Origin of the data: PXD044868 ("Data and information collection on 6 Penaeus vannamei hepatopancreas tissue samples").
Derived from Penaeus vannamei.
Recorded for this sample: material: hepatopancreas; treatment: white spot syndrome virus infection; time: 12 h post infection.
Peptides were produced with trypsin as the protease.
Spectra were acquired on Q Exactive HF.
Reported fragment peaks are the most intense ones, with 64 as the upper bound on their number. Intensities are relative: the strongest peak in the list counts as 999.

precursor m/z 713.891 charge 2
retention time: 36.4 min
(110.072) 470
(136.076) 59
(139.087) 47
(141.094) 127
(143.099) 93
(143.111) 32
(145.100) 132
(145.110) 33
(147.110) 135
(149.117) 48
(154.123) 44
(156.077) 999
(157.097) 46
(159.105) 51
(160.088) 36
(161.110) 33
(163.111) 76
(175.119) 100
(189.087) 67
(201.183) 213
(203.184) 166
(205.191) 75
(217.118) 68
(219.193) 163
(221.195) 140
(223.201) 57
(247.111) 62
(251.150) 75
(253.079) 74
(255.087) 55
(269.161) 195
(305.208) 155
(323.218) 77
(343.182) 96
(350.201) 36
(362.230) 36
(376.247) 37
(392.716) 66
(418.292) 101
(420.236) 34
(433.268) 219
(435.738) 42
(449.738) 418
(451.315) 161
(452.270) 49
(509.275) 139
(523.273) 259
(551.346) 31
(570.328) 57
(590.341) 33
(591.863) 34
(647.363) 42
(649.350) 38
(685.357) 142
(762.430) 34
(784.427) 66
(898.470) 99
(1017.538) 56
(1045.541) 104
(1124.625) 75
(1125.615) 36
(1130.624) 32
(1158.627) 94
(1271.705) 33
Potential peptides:
- [iTRAQ8plex]-QHDVNFLLH [very high, 99%]
PTMs: an iTRAQ 8-plex tag on the N-terminus
Calculated mass: 1425.7672 Da
Matched intensity: 49%
Cleavages seen: 8 of 8
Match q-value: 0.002
Observed mass: 1425.767 Da
Peptide ends: one end was not made by the enzyme
Order not shown by the fragments: none
Fragment matches: 156.077 -> y1, 269.161 -> y2, 433.268 -> b1, 570.328 -> b2, 685.357 -> b3, 784.427 -> b4, 392.716 -> b4++, 898.470 -> b5, 449.738 -> b5++, 1045.541 -> b6, 523.273 -> b6++, 1158.627 -> b7, 1271.705 -> b8, 251.150 -> y2-H2O, 1017.538 -> a6, 1130.624 -> a7, 110.072 -> Imm-H